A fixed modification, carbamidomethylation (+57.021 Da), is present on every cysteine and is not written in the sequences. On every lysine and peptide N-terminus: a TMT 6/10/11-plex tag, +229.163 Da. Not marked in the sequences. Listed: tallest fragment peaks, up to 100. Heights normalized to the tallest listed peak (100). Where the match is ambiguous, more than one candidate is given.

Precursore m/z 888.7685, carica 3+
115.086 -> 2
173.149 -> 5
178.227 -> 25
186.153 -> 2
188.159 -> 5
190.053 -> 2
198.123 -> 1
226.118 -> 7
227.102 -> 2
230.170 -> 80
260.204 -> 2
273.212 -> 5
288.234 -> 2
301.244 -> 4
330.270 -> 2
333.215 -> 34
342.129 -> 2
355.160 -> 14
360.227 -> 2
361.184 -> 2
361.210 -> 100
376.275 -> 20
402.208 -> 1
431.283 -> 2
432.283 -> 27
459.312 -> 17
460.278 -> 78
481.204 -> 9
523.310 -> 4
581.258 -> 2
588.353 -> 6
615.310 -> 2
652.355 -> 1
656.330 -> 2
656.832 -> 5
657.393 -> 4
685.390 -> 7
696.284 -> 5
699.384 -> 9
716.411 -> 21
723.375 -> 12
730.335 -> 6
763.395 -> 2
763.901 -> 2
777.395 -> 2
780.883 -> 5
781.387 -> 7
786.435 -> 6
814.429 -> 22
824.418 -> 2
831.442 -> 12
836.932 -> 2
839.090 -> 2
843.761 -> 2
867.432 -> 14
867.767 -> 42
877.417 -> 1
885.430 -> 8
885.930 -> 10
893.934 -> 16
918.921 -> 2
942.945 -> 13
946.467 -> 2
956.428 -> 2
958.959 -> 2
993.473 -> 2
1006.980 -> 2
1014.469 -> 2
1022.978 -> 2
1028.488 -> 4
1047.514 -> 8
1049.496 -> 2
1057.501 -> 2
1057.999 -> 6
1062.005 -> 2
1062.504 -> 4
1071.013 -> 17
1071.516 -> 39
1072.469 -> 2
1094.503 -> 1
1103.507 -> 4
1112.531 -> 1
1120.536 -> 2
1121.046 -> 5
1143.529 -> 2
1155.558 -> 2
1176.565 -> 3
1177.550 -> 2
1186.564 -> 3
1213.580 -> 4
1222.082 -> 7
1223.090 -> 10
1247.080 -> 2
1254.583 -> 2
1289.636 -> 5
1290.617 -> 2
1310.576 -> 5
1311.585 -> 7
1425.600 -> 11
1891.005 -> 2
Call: MVPQEPEDRLETDDQEM(ox)K, 0.99
Elemental formula: C105[13C]8H184N26[15N]2O41S2; Precursor mass error: +0.5 ppm; Explained intensity: 66%; Cleavages seen: 13 of 17; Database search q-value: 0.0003; Precursor neutral mass: 2663.284 Da
Fragment ions:
| m/z | ion |
|---|---|
| 198.123 | int(PQ-28) |
| 226.118 | int(PQ) |
| 227.102 | int(EP) |
| 230.170 | tag ion |
| 333.215 | a1 |
| 342.129 | int(PED) |
| 355.160 | int(PQE) |
| 361.210 | b1 |
| 376.275 | y1 |
| 432.283 | a2 |
| 459.312 | y2-64 |
| 460.278 | b2 |
| 523.310 | y2 |
| 581.258 | int(PQEPE) |
| 588.353 | y3-64 |
| 652.355 | y3 |
| 656.330 | b9^2+ |
| 657.393 | a4 |
| 685.390 | b4 |
| 696.284 | int(PQEPED) |
| 716.411 | y4-64 |
| 777.395 | b11^2+ |
| 786.435 | a5 |
| 814.429 | b5 |
| 831.442 | y5-64 |
| 867.432 | prec-64^3+ |
| 867.767 | prec-64^3+ iso1 |
| 877.417 | y12^2+ |
| 885.430 | b13^2+ |
| 885.930 | b13^2+ iso1 |
| 942.945 | b14^2+ |
| 946.467 | y6-64 |
| 1006.980 | b15^2+ |
| 1047.514 | y7-64 |
| 1143.529 | y17-18^2+ |
| 1155.558 | b8 |
| 1176.565 | y8-64 |
| 1289.636 | y9-64 |

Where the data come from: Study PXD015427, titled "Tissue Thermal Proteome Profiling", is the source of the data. This sample is of Rattus norvegicus origin. For digestion, trypsin was used. Note that the data were acquired on Q Exactive with HCD fragmentation.